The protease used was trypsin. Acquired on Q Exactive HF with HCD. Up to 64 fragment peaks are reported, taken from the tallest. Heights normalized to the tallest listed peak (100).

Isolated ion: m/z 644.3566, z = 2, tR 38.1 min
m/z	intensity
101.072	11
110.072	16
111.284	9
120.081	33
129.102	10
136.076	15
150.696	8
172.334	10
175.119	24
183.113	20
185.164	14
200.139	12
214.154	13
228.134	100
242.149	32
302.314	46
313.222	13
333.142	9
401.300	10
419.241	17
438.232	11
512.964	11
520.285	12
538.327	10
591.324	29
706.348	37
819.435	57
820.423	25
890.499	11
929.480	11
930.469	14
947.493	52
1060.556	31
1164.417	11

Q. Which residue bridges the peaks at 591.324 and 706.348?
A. The residue matching the gap of 115.024 is aspartate (D), residue mass 115.027.

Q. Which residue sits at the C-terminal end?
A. Arginine, written R.

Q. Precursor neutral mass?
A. Computed: 1286.699 Da. Method: (m/z − 1.00728) × 2.

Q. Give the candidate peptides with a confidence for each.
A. GAVIQIDATPFR
Confidence: confident

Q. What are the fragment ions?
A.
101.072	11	a2
110.072	16	unknown
111.284	9	unknown
120.081	33	immonium F
129.102	10	unknown
136.076	15	unknown
150.696	8	unknown
172.334	10	unknown
175.119	24	y1
183.113	20	unknown
185.164	14	unknown
200.139	12	a3
214.154	13	IQ-CO internal
228.134	100	b3
242.149	32	IQ internal
302.314	46	unknown
313.222	13	unknown
333.142	9	unknown
401.300	10	unknown
419.241	17	y3
438.232	11	unknown
512.964	11	unknown
520.285	12	y4
538.327	10	unknown
591.324	29	y5
706.348	37	y6
819.435	57	y7
820.423	25	unknown
890.499	11	unknown
929.480	11	y8-H2O
930.469	14	y8-NH3
947.493	52	y8
1060.556	31	unknown
1164.417	11	unknown

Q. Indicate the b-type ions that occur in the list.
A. b3.

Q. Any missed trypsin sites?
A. Missed cleavages: none.

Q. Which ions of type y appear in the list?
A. y1, y3, y4, y5, y6, y7 and y8.

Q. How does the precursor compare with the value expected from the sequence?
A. The mass error is +0.3 ppm, as the calculated m/z is 644.3564.